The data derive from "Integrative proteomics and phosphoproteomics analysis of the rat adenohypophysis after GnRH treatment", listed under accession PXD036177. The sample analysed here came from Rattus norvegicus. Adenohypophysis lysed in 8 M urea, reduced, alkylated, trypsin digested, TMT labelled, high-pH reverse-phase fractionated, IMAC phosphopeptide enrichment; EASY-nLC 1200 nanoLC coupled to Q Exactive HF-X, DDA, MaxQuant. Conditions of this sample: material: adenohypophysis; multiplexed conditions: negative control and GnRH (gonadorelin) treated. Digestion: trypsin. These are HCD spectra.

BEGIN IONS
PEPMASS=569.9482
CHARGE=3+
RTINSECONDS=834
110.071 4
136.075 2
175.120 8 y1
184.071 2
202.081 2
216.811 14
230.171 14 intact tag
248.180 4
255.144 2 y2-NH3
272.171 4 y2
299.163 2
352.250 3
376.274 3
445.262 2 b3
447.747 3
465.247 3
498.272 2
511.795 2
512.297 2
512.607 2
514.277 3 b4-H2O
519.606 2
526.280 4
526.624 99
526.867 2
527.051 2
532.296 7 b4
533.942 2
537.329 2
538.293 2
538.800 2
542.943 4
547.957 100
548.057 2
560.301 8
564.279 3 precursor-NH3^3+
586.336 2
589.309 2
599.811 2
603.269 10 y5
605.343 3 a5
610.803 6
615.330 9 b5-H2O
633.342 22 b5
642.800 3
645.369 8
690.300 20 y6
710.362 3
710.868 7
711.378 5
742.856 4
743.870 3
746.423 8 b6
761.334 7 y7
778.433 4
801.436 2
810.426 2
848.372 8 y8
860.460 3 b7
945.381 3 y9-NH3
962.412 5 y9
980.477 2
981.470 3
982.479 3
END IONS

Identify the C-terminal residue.
R, arginine.

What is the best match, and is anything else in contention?
(+229.16)-ASGSTLNSASGNC(+57.02)PR
P(correct): 99%
Next best: none in contention

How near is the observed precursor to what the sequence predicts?
A theoretical m/z of 569.9476 puts the error at +1.1 ppm.

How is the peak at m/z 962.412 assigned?
Peak m/z 962.412 -> y9: the last 9 residues (NSASGNCPR), charge 1+.